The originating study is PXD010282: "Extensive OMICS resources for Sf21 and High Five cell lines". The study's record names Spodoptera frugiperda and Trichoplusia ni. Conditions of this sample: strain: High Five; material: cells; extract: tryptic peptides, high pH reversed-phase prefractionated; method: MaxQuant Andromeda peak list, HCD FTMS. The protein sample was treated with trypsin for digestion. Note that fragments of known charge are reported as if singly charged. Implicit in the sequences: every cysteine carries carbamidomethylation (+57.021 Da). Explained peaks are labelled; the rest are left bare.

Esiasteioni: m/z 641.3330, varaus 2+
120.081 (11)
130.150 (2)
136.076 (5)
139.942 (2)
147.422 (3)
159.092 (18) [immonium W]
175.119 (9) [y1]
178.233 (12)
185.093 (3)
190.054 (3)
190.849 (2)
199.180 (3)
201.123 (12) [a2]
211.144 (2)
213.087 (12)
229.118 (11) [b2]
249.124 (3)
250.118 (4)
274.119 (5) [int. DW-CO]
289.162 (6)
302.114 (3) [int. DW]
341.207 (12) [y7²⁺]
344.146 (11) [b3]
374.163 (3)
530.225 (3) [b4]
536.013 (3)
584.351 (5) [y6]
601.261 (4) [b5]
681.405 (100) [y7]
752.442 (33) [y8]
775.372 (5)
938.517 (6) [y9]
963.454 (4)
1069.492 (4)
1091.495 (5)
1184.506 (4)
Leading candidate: DLDWAPPGAAIR
Estimated probability: 99%
Other contenders: none
Molecular formula: C58H88N16O17
Mass error: +0.1 ppm
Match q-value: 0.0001
Residues whose order the peaks leave open: D1-L2, P7-I11